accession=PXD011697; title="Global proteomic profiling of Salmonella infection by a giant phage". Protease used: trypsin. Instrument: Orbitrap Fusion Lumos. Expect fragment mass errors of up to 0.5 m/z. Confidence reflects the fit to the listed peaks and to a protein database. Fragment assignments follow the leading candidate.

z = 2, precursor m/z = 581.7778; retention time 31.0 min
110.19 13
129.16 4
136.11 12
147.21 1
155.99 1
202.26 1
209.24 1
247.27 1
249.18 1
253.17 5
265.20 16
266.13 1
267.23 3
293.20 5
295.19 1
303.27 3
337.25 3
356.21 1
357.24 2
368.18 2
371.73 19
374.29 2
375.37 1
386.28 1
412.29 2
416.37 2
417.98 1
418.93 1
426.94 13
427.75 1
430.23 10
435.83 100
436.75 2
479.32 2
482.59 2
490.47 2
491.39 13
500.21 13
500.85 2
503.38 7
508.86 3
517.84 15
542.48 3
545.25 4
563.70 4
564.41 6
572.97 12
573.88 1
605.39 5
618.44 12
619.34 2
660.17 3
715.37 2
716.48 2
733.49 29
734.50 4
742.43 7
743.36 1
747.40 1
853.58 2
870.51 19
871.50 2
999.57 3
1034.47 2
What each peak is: y1 = 147.21, y2 = 303.27, y3 = 416.37, y4 = 503.38, y5 = 618.44, y6 = 733.49, y7 = 870.51, y7(2+) = 435.83, b2 = 293.20, b3 = 430.23, b4 = 545.25, b5 = 660.17, b8(2+) = 508.86, y1-H2O = 129.16, y6-H2O = 715.37, y7-H2O(2+) = 426.94, y8-H2O(2+) = 491.39, b3-H2O = 412.29, a2 = 265.20, precursor-H2O(2+) = 572.97, immonium H = 110.19, y5+i = 619.34, y6+i = 734.50, y7+i = 871.50
Peptide call: YEHDDSIRK - almost certain, 99%
Mass error: -0.3 ppm
Explained intensity: 67%
Backbone bonds with an ion: 7 of 8
Order not shown by the fragments: Y1-E2